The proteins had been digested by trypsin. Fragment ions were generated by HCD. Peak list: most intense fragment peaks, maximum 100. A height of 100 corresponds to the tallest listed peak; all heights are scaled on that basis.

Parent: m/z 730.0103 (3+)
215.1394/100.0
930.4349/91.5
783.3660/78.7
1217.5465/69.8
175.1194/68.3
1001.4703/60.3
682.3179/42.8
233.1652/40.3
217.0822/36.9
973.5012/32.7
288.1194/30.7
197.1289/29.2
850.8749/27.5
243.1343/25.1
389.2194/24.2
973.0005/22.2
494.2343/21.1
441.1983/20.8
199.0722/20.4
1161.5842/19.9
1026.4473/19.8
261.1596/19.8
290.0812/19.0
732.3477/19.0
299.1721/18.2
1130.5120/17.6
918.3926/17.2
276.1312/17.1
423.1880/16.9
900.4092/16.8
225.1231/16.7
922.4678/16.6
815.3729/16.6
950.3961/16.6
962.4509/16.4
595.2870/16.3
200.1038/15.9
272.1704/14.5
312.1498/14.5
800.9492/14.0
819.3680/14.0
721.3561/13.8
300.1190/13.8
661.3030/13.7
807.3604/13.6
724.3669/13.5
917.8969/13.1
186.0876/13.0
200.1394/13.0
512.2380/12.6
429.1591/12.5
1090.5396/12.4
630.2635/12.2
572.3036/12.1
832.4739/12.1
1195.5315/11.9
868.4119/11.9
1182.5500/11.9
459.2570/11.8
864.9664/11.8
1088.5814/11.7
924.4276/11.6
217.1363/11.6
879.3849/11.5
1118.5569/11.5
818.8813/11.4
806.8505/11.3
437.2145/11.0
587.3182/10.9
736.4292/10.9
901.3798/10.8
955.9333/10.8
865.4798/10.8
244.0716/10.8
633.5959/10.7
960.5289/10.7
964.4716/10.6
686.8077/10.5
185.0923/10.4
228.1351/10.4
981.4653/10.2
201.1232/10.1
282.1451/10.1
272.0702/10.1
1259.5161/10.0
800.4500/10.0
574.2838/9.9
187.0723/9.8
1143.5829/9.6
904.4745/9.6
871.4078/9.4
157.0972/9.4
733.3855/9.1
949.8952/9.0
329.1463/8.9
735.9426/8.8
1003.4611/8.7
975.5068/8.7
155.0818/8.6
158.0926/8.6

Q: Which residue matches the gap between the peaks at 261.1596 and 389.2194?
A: The spacing comes out at 128.0598. That corresponds to glutamine (Q), residue mass 128.0586.

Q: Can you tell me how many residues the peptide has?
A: 18 residues long.

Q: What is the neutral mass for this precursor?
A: By the relation M = (m/z − 1.00728) × 3, M is 2187.009 Da.

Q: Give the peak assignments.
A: 175.1194 y1+ | 724.3669 y5+ | 871.4078 y6+ | 1259.5161 y10+ | 630.2635 y10++ | 686.8077 y11++ | 850.8749 y14++ | 900.4092 y15++ | 261.1596 b2+ | 389.2194 b3+ | 158.0926 y1-NH3+ | 1195.5315 y10-CH4SO+ | 806.8505 y13-NH3++ | 818.8813 y14-CH4SO++ | 868.4119 y15-CH4SO++ | 955.9333 y16-NH3++ | 233.1652 a2+ | 299.1721 QVA internal | 329.1463 AQE internal

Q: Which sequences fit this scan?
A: IFQVAQELSGEDM[+15.9949]HQFHR
Match confidence: 0.99

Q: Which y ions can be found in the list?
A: y1, y5, y6, y10, y11, y14 and y15.

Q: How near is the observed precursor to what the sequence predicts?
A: Referenced to the computed m/z of 730.0129, the error is -3.5 ppm.

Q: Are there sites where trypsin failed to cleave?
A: No missed cleavages.